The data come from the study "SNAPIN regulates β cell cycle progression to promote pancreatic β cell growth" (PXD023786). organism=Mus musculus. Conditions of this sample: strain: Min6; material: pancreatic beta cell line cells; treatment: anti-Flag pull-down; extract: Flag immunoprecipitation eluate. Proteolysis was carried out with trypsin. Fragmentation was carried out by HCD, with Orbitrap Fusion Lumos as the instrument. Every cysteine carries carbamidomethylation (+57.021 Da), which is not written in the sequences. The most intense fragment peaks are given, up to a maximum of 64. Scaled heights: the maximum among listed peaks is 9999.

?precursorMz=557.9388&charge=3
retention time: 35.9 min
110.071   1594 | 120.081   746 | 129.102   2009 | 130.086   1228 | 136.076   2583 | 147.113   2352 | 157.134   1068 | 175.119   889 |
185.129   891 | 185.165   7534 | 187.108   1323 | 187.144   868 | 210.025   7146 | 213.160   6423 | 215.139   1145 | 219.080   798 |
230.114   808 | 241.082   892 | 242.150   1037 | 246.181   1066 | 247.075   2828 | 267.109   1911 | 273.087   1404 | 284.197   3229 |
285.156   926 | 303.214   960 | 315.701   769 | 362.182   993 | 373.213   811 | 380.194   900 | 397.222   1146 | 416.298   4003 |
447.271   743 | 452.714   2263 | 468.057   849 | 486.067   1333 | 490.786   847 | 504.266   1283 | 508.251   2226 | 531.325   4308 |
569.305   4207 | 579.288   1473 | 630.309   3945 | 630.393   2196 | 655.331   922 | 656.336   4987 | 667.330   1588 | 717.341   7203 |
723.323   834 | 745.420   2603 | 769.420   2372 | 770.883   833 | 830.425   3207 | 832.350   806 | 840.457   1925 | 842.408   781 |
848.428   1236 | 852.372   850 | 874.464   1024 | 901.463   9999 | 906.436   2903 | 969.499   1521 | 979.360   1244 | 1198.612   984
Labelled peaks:
147.11  y1
569.31  y5
285.16  y5++
656.34  y6
769.42  y7
840.46  y8
969.50  y9
1198.61  y11
770.88  y14++
247.08  b2
832.35  b7
129.10  y1-H2O
130.09  y1-NH3
219.08  a2
110.07  immonium H
Proposed sequence: MDVQTQEALSPTSHK
Reliability: 0.99
Molecular formula: C69H114N20O26S; Matched intensity: 22%; Backbone bonds with an ion: 9 of 14; Order taken from the database: V3-Q4, T5-Q6, P11-H14